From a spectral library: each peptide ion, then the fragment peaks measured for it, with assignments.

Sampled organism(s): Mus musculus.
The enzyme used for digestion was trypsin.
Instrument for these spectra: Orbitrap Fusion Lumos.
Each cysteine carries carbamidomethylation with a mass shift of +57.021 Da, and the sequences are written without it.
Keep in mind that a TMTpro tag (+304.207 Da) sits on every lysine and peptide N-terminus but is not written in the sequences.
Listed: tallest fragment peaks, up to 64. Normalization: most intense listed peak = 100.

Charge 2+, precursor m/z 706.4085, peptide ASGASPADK
ion at 173.150, 7
ion at 175.157, 3
ion at 230.171, 45
ion at 233.181, 6
ion at 246.156, 8
ion at 248.194, 5
ion at 304.228, 5
ion at 305.216, 41 [cleaved tag]
ion at 327.112, 4
ion at 347.255, 6
ion at 348.258, 56 [a1]
ion at 353.225, 4
ion at 375.251, 14
ion at 376.253, 100 [b1]
ion at 388.289, 7
ion at 451.323, 22 [y1]
ion at 507.344, 5
ion at 508.344, 32
ion at 519.771, 3
ion at 531.189, 6
ion at 560.335, 8
ion at 566.351, 3 [y2]
ion at 591.344, 6 [b4]
ion at 606.223, 5
ion at 637.388, 8 [y3]
ion at 678.377, 8 [b5]
ion at 689.397, 3
ion at 690.392, 6
ion at 692.383, 4
ion at 694.408, 20
ion at 720.375, 5
ion at 734.294, 7
ion at 734.443, 5 [y4]
ion at 735.448, 8
ion at 777.394, 5
ion at 809.362, 11
ion at 854.435, 12
ion at 865.392, 4
ion at 877.393, 6
ion at 878.437, 4
ion at 882.403, 20
ion at 883.408, 21
ion at 884.399, 13
ion at 906.434, 10
ion at 941.474, 15
ion at 954.432, 3
ion at 962.488, 4
ion at 963.460, 4
ion at 981.479, 4
ion at 1020.525, 10
ion at 1029.486, 5
ion at 1037.517, 12
ion at 1038.524, 84
ion at 1108.575, 4
ion at 1109.557, 10
ion at 1184.613, 6
ion at 1239.649, 5
ion at 1240.645, 8
ion at 1241.625, 3
ion at 1251.664, 5
ion at 1252.630, 14
ion at 1256.664, 12
ion at 1257.656, 47
ion at 1258.655, 48
Assignment confidence: 99%

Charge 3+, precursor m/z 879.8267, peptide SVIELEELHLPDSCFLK
ion at 102.055, 8 [immonium E]
ion at 110.072, 100 [immonium H]
ion at 120.081, 10 [immonium F]
ion at 136.076, 7
ion at 159.093, 6
ion at 175.120, 4
ion at 213.088, 4 [internal-PD]
ion at 223.156, 9 [internal-LH-CO]
ion at 230.170, 13
ion at 243.135, 9 [internal-IE]
ion at 251.151, 6 [internal-LH]
ion at 259.093, 5 [internal-EE]
ion at 300.119, 3 [internal-PDS]
ion at 305.216, 8 [cleaved tag]
ion at 323.226, 3
ion at 367.226, 5
ion at 372.179, 5 [internal-ELE]
ion at 388.292, 4
ion at 390.306, 2
ion at 392.247, 6 [b1]
ion at 418.298, 5
ion at 423.768, 10
ion at 433.275, 4
ion at 434.261, 2
ion at 451.322, 32 [y1]
ion at 460.155, 3 [internal-PDSC]
ion at 488.290, 5
ion at 491.318, 13 [b2]
ion at 522.362, 4
ion at 532.342, 3
ion at 564.408, 10 [y2]
ion at 579.226, 3
ion at 604.403, 16 [b3]
ion at 607.222, 2 [internal-PDSCF]
ion at 645.423, 2
ion at 650.423, 2
ion at 677.886, 5 [b9(2+)]
ion at 692.310, 3
ion at 711.480, 7 [y3]
ion at 720.298, 2
ion at 733.444, 51 [b4]
ion at 774.474, 7
ion at 846.532, 21 [b5]
ion at 866.421, 2
ion at 871.503, 3 [y4]
ion at 873.532, 4
ion at 941.464, 3
ion at 958.541, 8 [y5]
ion at 972.615, 2
ion at 975.573, 18 [b6]
ion at 1015.504, 3
ion at 1073.569, 3 [y6]
ion at 1076.619, 4 [a7]
ion at 1104.616, 46 [b7]
ion at 1153.619, 2
ion at 1170.623, 23 [y7]
ion at 1172.650, 5
ion at 1189.690, 3
ion at 1199.659, 2
ion at 1217.696, 24 [b8]
ion at 1283.706, 2 [y8]
ion at 1354.744, 2
ion at 1603.878, 3
ion at 1604.905, 2
Assignment confidence: 99%